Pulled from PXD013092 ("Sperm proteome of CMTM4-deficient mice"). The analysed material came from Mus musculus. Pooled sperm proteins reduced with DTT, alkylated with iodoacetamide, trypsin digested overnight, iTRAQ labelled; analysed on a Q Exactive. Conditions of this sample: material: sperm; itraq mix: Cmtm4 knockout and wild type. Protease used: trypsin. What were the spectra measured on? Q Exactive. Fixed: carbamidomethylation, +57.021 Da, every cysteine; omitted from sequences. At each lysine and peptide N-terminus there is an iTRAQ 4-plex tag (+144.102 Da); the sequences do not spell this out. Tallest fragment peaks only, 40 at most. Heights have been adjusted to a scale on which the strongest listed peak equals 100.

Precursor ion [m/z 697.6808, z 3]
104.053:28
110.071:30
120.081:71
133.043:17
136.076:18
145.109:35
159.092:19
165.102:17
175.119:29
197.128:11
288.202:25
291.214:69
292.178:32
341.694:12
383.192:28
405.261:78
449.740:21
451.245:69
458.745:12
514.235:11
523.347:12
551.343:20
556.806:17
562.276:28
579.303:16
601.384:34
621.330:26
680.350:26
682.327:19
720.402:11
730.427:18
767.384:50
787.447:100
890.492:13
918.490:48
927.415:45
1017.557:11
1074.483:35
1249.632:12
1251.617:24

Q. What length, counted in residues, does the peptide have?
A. Length: 15 residues.

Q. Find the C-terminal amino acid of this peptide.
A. It is lysine (K).

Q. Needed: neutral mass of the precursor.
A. First m/z − 1.00728, then × 3: 2090.021 Da.

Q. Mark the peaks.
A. y1 291.214; y2 451.245; y3 579.303; y4 680.350; y5 767.384; y6 927.415; y7 1074.483; b1 292.178; b2 405.261; b4 601.384; b5 730.427; b6 787.447; b7 918.490; b8 1017.557; y3-NH3 562.276; a7 890.492; PV internal 197.128; PVEG internal 383.192; PVEGM internal 514.235; imm. M 104.053; imm. F 120.081; imm. C(cam) 133.043; tag ion 145.109

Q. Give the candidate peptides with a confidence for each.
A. FIPVEGMVFCSTQCK
Match confidence: 0.99

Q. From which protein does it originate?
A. Testin (Tesl1, B1AXB9), residues 393 to 407.

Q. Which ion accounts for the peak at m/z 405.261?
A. The identity of the m/z 405.261 peak is b2: the first 2 residues (FI), charge 1+.